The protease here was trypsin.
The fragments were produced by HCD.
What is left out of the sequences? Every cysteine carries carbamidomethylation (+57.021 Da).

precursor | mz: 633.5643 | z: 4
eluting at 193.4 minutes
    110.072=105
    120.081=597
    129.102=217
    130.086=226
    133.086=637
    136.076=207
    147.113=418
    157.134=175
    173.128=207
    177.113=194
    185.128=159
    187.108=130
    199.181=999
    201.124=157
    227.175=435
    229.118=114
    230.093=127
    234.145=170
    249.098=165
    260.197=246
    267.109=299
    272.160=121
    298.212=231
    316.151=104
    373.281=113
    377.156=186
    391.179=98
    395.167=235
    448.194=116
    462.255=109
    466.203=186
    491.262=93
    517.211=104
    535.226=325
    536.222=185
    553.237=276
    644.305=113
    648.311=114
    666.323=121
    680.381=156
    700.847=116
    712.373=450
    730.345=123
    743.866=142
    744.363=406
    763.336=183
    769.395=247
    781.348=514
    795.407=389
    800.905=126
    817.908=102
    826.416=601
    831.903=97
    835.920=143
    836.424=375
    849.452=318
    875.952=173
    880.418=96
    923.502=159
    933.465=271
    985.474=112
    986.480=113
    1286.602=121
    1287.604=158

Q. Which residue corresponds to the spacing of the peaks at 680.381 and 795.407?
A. gap=115.026; residue=aspartate (D); residue mass=115.027

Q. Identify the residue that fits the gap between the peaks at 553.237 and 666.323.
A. The residue mass of leucine or isoleucine (L/I) is 113.084, which matches the gap of 113.086.

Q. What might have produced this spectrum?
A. EHQASLDVNNPRDFIDCFLIK
How sure: confident, 99%

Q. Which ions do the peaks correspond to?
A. 110.072 -> H immonium; 120.081 -> F immonium; 129.102 -> y1-H2O; 130.086 -> y1-NH3; 147.113 -> y1; 173.128 -> int(SL-CO); 199.181 -> int(LI-CO); 201.124 -> int(SL); 227.175 -> int(LI); 229.118 -> int(LD); 249.098 -> b2-H2O; 260.197 -> y2; 267.109 -> b2; 272.160 -> int(ASL); 316.151 -> int(SLD); 373.281 -> y3; 377.156 -> b3-H2O; 391.179 -> b7++; 395.167 -> b3; 448.194 -> b4-H2O; 466.203 -> b4; 535.226 -> b5-H2O; 553.237 -> b5; 648.311 -> b6-H2O; 666.323 -> b6; 680.381 -> y5; 712.373 -> y11++; 744.363 -> int(PRDFID); 763.336 -> b7-H2O; 769.395 -> y12++; 781.348 -> b7; 795.407 -> y6; 817.908 -> y13-NH3++; 826.416 -> y13++; 875.952 -> y14++; 880.418 -> b8; 933.465 -> y15++

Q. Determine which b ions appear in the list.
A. b2, b3, b4, b5, b6, b7 and b8.

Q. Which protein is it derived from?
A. Cytochrome P450 2C8 (CYP2C8, P10632), residues 250 to 270.

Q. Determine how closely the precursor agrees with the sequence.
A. Theory gives m/z 633.5641; the error is then +0.3 ppm.